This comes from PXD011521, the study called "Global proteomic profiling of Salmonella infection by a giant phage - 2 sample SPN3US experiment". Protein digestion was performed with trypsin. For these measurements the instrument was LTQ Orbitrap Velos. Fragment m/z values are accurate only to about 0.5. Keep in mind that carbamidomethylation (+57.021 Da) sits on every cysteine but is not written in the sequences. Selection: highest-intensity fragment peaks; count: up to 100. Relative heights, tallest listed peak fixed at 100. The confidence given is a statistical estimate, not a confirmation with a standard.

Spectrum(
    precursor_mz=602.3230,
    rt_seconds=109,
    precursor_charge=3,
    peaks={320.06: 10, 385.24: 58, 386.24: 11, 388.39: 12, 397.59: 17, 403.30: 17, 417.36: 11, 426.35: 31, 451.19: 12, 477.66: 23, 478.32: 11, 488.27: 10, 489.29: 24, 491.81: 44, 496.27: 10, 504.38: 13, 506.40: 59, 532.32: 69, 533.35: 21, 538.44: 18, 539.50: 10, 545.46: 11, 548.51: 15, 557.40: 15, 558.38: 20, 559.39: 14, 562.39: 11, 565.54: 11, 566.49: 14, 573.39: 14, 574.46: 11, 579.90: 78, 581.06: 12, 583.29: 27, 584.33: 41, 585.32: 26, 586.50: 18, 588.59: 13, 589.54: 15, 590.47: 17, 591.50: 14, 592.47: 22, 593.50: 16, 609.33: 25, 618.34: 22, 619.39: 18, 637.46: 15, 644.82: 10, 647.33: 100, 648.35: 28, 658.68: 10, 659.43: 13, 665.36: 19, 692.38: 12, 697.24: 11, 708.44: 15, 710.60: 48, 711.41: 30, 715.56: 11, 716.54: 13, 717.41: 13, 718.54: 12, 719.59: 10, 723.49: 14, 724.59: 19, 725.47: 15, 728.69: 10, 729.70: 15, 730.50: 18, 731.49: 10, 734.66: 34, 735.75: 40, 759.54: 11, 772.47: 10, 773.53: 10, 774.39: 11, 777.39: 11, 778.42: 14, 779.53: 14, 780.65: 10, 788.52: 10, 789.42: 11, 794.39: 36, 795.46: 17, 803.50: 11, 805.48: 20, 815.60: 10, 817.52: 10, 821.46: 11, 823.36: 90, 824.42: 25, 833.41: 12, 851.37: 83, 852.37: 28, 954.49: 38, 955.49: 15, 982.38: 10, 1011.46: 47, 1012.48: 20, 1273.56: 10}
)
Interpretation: LPVDALTLMGFDFPLR, 99%
Mods: none; Molecular formula: C85H133N19O22S; Precursor mass error: -6.7 ppm; Residues the ladder does not order: L1-A5, L15-R16
Peak annotations: 385.24: y(3), 386.24: y(3)+i, 426.35: y(7)²⁺, 491.81: y(8)²⁺, 496.27: b(5), 506.40: b(10)²⁺, 532.32: y(4), 533.35: y(4)+i, 548.51: y(9)²⁺, 579.90: b(11)²⁺, 609.33: b(6), 637.46: b(12)²⁺, 647.33: y(5), 648.35: y(5)+i, 692.38: b(7)-H2O, 759.54: b(14)²⁺, 777.39: y(6)-NH3, 794.39: y(6), 795.46: y(6)+i, 805.48: b(8)-H2O, 823.36: b(8), 824.42: b(8)+i, 833.41: y(7)-H2O, 851.37: y(7), 852.37: y(7)+i, 954.49: b(9), 955.49: b(9)+i, 982.38: y(8), 1011.46: b(10), 1012.48: b(10)+i, 1273.56: b(12)